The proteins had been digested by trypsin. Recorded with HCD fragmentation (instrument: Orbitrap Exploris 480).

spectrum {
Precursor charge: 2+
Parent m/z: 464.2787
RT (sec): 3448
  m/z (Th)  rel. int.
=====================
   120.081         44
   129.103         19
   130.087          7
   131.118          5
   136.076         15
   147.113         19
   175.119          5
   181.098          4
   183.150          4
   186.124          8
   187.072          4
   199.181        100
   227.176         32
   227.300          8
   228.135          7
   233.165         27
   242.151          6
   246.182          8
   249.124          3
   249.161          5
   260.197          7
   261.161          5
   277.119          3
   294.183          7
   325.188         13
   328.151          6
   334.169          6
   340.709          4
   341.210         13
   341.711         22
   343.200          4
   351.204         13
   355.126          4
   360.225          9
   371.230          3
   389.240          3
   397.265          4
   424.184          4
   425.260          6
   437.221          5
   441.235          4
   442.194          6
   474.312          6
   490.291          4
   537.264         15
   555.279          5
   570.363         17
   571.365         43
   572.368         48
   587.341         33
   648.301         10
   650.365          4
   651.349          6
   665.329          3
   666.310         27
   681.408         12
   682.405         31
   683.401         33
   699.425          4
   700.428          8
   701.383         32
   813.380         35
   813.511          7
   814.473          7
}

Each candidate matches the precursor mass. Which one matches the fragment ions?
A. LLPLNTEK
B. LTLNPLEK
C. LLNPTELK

C fits best. Matched b and y ions by option: 4 for A, 3 for B and 8 for C.

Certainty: 99%
Fragment annotation: y1-H2O (129.103), y1-NH3 (130.087), y1 (147.113), a2 (199.181), b2 (227.176), y2 (260.197), int. LNP (325.188), int. PTE (328.151), y3-H2O (371.230), y3 (389.240), int. PTEL (441.235), int. NPTE (442.194), y4 (490.291), y5 (587.341), y6 (701.383), y7 (814.473)